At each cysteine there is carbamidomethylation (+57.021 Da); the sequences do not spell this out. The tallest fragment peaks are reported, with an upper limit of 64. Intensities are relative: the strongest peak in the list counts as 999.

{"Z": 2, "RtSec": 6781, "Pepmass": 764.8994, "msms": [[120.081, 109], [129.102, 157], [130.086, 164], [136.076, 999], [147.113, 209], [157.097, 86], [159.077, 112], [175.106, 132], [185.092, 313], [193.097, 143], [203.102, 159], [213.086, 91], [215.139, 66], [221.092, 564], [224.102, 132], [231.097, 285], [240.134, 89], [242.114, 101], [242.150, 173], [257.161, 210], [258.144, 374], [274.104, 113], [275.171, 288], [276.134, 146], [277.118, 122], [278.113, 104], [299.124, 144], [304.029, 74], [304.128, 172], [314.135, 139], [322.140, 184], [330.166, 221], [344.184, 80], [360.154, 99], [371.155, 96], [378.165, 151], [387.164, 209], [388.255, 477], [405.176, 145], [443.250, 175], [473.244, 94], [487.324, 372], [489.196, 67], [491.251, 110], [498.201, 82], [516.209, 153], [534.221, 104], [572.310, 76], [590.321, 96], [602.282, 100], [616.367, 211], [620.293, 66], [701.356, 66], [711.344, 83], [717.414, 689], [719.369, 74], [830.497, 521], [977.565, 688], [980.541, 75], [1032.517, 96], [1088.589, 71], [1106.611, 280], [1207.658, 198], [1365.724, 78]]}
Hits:
- YGTTEFLTEVLQK - very high
Modifications: none; Chemical formula: C70H109N15O23; Calculated monoisotopic mass: 1527.7821 Da; Bond coverage: 12 of 12; From protein: Cytochrome c oxidase subunit III (fixP, A0AAI8QI59); Position in protein: 240-252; Species: Helicobacter cinaedi; Measured neutral mass: 1527.784 Da; Residues whose order the peaks leave open: none
Annotation:
m/z 120.08: immonium F
m/z 129.10: y1-H2O
m/z 130.09: y1-NH3
m/z 136.08: immonium Y
m/z 147.11: y1
m/z 159.08: internal-GT
m/z 175.11: internal-TT-CO
m/z 185.09: internal-TT-H2O
m/z 193.10: a2
m/z 203.10: internal-TT
m/z 213.09: internal-TE-H2O
m/z 215.14: internal-LT
m/z 221.09: b2
m/z 231.10: internal-TE
m/z 242.15: internal-LQ
m/z 257.16: y2-H2O
m/z 258.14: y2-NH3
m/z 275.17: y2
m/z 277.12: internal-EF
m/z 304.13: b3-H2O
m/z 322.14: b3
m/z 330.17: internal-TEV
m/z 344.18: internal-LTE
m/z 360.15: internal-TEF-H2O
m/z 378.17: internal-TEF
m/z 388.26: y3
m/z 405.18: b4-H2O
m/z 443.25: internal-LTEV
m/z 487.32: y4
m/z 491.25: internal-TEFL
m/z 534.22: b5-H2O
m/z 616.37: y5
m/z 717.41: y6
m/z 830.50: y7
m/z 977.57: y8
m/z 1088.59: y9-H2O
m/z 1106.61: y9
m/z 1207.66: y10
m/z 1365.72: y12

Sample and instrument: The sample was sourced from Helicobacter cinaedi CCUG 18818 = ATCC BAA-847. Enzyme: trypsin. The mass spectrometer was Q Exactive HF.